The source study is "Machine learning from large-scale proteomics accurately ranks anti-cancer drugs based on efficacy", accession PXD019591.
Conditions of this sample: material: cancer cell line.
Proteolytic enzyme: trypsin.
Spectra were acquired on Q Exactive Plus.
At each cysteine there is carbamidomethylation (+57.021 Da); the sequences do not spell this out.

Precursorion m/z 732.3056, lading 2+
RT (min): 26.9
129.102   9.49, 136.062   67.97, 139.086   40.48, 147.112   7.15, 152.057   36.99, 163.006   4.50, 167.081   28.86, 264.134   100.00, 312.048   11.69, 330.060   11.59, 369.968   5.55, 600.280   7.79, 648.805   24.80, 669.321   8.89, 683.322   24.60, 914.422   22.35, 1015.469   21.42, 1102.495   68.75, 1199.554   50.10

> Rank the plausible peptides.
S(ph)PPSTGSTYGSSQK
Confidence in the match: 0.99

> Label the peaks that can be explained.
mz,ion
147.112,y1
669.321,y6
914.422,y9
1015.469,y10
1102.495,y11
1199.554,y12
600.280,y12^2
648.805,y13^2
129.102,y1-H2O
167.081,b2-H3PO4
264.134,b3-H3PO4
683.322,parent-H3PO4^2

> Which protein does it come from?
Thyroid hormone receptor-associated protein 3 (THRAP3, Q9Y2W1), residues 320 to 333.

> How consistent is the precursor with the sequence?
Calculated m/z: 732.3061; error: -0.7 ppm.